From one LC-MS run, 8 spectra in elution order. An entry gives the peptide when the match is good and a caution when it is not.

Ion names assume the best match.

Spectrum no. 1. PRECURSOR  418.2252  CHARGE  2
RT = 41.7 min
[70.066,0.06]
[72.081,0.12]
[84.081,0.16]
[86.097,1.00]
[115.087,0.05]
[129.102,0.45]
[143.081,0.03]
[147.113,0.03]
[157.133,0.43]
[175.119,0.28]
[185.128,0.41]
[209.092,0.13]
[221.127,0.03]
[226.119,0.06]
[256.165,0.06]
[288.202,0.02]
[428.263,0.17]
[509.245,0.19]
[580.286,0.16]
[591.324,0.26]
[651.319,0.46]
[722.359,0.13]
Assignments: 175.119 [y1]; 509.245 [y4]; 580.286 [y5]; 651.319 [y6]; 722.359 [y7]; 185.128 [b2]; 256.165 [b3]; 157.133 [a2]; 115.087 [int AA-CO]; 143.081 [int AA]; 86.097 [imm L/I]
Potential peptides:
1. LAAAGYNR - 0.99
Formula: C36H58N12O11; Calculated mass: 834.4348 Da; Precursor error: +1.3 ppm

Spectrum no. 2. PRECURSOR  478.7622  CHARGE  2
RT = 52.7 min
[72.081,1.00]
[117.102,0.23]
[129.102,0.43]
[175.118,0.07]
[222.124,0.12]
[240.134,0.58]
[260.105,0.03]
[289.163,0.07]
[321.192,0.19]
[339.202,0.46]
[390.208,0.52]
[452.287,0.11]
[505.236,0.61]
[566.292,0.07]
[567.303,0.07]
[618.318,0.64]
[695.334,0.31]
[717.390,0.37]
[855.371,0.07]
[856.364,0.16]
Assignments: 175.118 [y1]; 289.163 [y3]; 390.208 [y4]; 505.236 [y5]; 618.318 [y6]; 717.390 [y7]; 240.134 [b2]; 339.202 [b3]; 452.287 [b4]; 222.124 [b2-H2O]; 321.192 [b3-H2O]; 72.081 [imm V]
Potential peptides:
1. (-17.03)-QKVLDTGGR - 0.99
Formula: C40H69N13O14; Calculated mass: 955.5087 Da; Precursor error: +1.2 ppm

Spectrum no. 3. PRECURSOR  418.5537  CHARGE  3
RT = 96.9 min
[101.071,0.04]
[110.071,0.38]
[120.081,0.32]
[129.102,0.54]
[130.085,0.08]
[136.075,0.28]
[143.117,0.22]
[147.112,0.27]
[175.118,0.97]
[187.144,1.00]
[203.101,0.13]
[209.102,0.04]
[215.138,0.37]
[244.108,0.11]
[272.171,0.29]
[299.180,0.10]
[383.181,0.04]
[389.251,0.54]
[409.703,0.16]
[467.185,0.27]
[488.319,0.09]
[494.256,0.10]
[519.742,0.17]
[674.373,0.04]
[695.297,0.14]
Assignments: 175.118 [y1]; 389.251 [y3]; 488.319 [y4]; 674.373 [y6]; 209.102 [b2]; 467.185 [b4]; 695.297 [b6]; 110.071 [imm H]
Potential peptides:
1. HAEEIDAVLTR - 0.99
Formula: C53H88N16O19; Calculated mass: 1252.6412 Da; Precursor error: -1.5 ppm

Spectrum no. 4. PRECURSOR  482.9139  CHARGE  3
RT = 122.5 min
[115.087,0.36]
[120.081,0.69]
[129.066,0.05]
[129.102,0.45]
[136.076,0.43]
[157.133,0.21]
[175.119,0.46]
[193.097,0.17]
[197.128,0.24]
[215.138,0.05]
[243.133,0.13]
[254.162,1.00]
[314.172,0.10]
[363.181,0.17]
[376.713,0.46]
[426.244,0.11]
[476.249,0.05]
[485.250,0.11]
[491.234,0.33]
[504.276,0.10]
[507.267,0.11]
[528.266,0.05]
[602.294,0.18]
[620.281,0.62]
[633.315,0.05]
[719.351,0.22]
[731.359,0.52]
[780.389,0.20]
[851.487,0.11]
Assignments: 175.119 [y1]; 363.181 [y3]; 491.234 [y4]; 620.281 [y5]; 719.351 [y6]; 243.133 [b2]; 314.172 [b3]; 528.266 [b5]; 215.138 [a2]
Potential peptides:
1. IEAVDVTVEQGMR - 0.99
Formula: C60H103N17O22S; Calculated mass: 1445.7184 Da; Precursor error: +1.0 ppm

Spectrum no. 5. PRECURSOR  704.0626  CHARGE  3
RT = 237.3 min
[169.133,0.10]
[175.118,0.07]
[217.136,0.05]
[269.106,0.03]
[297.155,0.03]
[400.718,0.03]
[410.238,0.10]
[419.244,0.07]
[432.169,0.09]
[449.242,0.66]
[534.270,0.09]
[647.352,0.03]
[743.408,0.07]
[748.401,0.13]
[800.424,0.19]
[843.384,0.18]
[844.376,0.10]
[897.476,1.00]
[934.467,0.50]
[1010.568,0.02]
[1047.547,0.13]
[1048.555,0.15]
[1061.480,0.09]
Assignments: 175.118 [y1]; 800.424 [y7]; 400.718 [y7 2+]; 897.476 [y8]; 449.242 [y8 2+]; 1010.568 [y9]; 217.136 [a2]; 297.155 [int PQA]; 410.238 [int PQAL]
Potential peptides:
1. LMPQALSVFILPPSQEALR - 0.60
Likely also present: MHYPSLNFALGETIDMLR (3+), giving 269.106 [b2]; 419.244 [y3]; 432.169 [b3]; 534.270 [y4]; 647.352 [y5]; 748.401 [y6]; 843.384 [b7]; 934.467 [y8]; 1047.547 [y9]; 1061.480 [b9]

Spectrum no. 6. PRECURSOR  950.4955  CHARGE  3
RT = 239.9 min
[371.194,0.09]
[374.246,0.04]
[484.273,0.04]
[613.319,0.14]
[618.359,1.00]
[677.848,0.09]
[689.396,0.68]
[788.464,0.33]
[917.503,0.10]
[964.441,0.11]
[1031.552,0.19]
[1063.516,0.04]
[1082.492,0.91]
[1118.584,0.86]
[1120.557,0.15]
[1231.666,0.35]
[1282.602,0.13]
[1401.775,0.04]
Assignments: 618.359 [y6]; 689.396 [y7]; 788.464 [y8]; 917.503 [y9]; 1031.552 [y10]; 1118.584 [y11]; 1231.666 [y12]; 1401.775 [y14]; 371.194 [b4]; 484.273 [b5]; 613.319 [b6]; 964.441 [b9]; 1063.516 [b10]
Potential peptides:
1. VAEALEYGMVGINTGLISNEVAPFGGIK - 0.99
Formula: C128H205N31O40S; Calculated mass: 2848.4681 Da; Precursor error: -1.2 ppm

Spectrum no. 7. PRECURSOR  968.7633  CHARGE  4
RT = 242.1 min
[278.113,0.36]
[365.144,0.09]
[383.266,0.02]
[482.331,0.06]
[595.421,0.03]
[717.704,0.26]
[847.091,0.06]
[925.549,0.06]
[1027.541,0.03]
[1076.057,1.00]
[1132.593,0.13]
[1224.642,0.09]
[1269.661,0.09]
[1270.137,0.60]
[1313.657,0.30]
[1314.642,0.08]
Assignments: 1027.541 [y18 2+]; 1076.057 [y19 2+]; 717.704 [y19 3+]; 1132.593 [y20 2+]; 383.266 [b4]; 482.331 [b5]; 595.421 [b6]; 925.549 [b9]; 1224.642 [b12]
Potential peptides:
1. IVGIVISDQPDSPSTVLPPDDETQGIADHLINFLKK - 0.60

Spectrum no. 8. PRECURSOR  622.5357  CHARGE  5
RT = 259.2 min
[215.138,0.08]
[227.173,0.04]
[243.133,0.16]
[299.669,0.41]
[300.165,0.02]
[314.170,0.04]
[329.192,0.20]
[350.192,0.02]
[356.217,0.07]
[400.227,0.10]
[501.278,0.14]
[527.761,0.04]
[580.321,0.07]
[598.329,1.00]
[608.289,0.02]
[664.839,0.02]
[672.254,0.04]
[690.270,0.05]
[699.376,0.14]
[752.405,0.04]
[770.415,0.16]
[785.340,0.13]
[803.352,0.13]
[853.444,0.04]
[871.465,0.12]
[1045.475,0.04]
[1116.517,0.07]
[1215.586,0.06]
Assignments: 329.192 [y3]; 400.227 [y4]; 501.278 [y5]; 598.329 [y6]; 299.669 [y6 2+]; 699.376 [y7]; 350.192 [y7 2+]; 770.415 [y8]; 871.465 [y9]; 690.270 [b7]; 803.352 [b8]; 1045.475 [b10]; 1116.517 [b11]; 1215.586 [b12]; 580.321 [y6-H2O]; 752.405 [y8-H2O]; 853.444 [y9-H2O]; 672.254 [b7-H2O]; 785.340 [b8-H2O]; 215.138 [int LT]; 227.173 [int LL]; 243.133 [int EL]; 314.170 [int LEA]; 356.217 [int ELL]
Potential peptides:
1. MGTGVDELLEAVLLQAEILELTATPTAPGR - 0.90
Formula: C136H230N34O46S; Calculated mass: 3107.6424 Da; Precursor error: -0.1 ppm

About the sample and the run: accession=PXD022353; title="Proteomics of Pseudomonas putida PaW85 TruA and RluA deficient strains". Organism: Pseudomonas putida KT2440. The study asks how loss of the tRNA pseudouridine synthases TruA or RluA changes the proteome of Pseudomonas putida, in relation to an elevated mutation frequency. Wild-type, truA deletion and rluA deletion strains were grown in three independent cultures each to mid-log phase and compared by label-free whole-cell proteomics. Experimental condition: strain: PaW85 (KT2440 isogenic); material: whole cells; genotype: truA deletion; medium: M9 glucose + casamino acids; time: mid-log phase. Digested with trypsin. Instrument used: LTQ Orbitrap XL.